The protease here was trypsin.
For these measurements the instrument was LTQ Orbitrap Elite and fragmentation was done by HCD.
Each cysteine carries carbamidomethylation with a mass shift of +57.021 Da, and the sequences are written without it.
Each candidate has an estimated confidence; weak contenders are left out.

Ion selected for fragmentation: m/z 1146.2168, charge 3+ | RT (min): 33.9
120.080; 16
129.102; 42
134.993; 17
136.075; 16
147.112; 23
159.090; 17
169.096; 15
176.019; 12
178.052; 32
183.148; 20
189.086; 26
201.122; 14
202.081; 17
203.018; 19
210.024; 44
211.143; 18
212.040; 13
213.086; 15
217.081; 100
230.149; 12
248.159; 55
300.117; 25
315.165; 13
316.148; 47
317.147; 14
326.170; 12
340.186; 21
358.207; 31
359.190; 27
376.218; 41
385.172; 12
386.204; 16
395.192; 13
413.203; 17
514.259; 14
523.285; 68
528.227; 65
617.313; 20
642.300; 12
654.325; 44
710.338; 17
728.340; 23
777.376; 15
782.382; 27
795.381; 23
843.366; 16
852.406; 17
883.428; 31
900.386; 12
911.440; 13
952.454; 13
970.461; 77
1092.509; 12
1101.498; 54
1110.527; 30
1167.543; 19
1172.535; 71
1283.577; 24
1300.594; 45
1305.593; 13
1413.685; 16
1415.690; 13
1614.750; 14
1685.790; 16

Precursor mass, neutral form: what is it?
3435.629 Da, found by subtracting 1.00728 from the m/z and multiplying the difference by 3.

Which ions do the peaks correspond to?
* 147.11 = y1
* 248.16 = y2
* 376.22 = y3
* 523.29 = y4
* 654.33 = y5
* 782.38 = y6
* 883.43 = y7
* 970.46 = y8
* 1101.50 = y9
* 1172.54 = y10
* 1300.59 = y11
* 1413.69 = y12
* 1614.75 = y14
* 1685.79 = y15
* 217.08 = b2
* 316.15 = b3
* 413.20 = b4
* 528.23 = b5
* 728.34 = b7
* 843.37 = b8
* 900.39 = b9
* 1110.53 = b11
* 1167.54 = b12
* 129.10 = y1-18
* 230.15 = y2-18
* 358.21 = y3-18
* 359.19 = y3-17
* 952.45 = y8-18
* 1283.58 = y11-17
* 395.19 = b4-18
* 710.34 = b7-18
* 1092.51 = b11-18
* 189.09 = a2
* 183.15 = internal PL-28
* 201.12 = internal SL
* 202.08 = internal SN
* 211.14 = internal PL
* 213.09 = internal PD
* 300.12 = internal PDS
* 315.17 = internal SNL
* 326.17 = internal EVP
* 385.17 = internal PSEA
* 386.20 = internal IASN
* 120.08 = Imm-F

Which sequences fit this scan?
  SEVPDSLN[Deamidated]GPLGPSEASIASNLQAMSTQMFQTK (high)

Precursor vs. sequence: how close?
A theoretical m/z of 1146.2131 puts the error at +3.2 ppm.

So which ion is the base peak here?
The peak at m/z 217.081 is b2: the first 2 residues (SE), charge 1+.

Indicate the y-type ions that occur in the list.
y1, y2, y3, y4, y5, y6, y7, y8, y9, y10, y11, y12, y14 and y15.

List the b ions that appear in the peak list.
b2, b3, b4, b5, b7, b8, b9, b11 and b12.